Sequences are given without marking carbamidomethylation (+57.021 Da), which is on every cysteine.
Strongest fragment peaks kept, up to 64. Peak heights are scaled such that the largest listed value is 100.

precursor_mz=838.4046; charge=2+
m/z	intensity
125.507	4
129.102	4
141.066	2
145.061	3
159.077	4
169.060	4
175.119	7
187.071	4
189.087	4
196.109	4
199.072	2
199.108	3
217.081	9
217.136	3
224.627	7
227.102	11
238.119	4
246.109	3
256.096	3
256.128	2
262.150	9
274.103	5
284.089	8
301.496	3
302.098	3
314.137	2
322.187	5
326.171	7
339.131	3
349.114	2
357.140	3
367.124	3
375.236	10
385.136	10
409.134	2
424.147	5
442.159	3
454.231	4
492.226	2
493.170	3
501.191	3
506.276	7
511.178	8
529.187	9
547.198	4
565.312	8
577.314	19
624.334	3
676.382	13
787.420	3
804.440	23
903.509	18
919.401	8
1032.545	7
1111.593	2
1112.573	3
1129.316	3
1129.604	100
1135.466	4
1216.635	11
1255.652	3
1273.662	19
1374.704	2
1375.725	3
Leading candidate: EGDTGSPEVQVAMLSR, almost certain, 99%
Chemical formula: C68H114N20O27S | Calculated monoisotopic mass: 1674.7883 Da | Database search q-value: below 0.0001 | Source protein: Small ribosomal subunit protein uS15 (rpsO, A0ABY6ICN3) | Residues: 19-34 | Species: Streptomyces peucetius | Neutral mass: 1674.795 Da
What each peak is: 175.119 (y1); 262.150 (y2); 375.236 (y3); 506.276 (y4); 577.314 (y5); 676.382 (y6); 804.440 (y7); 903.509 (y8); 1032.545 (y9); 1129.604 (y10); 1216.635 (y11); 1273.662 (y12); 1374.704 (y13); 187.071 (b2); 302.098 (b3); 547.198 (b6); 787.420 (y7-NH3); 1111.593 (y10-H2O); 1112.573 (y10-NH3); 1255.652 (y12-H2O); 169.060 (b2-H2O); 284.089 (b3-H2O); 385.136 (b4-H2O); 442.159 (b5-H2O); 529.187 (b6-H2O); 159.077 (a2); 274.103 (a3); 145.061 (int. GS); 189.087 (int. DT-CO); 199.072 (int. DT-H2O); 199.108 (int. PE-CO); 217.081 (int. DT); 227.102 (int. PE); 246.109 (int. TGS); 314.137 (int. SPE); 326.171 (int. PEV); 454.231 (int. PEVQ); 624.334 (int. PEVQVA)

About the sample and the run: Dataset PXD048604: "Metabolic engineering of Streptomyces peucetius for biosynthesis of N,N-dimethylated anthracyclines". Taxonomy: Streptomyces peucetius subsp. caesius. The digest was prepared with trypsin. Instrument and fragmentation method: Q Exactive HF, HCD.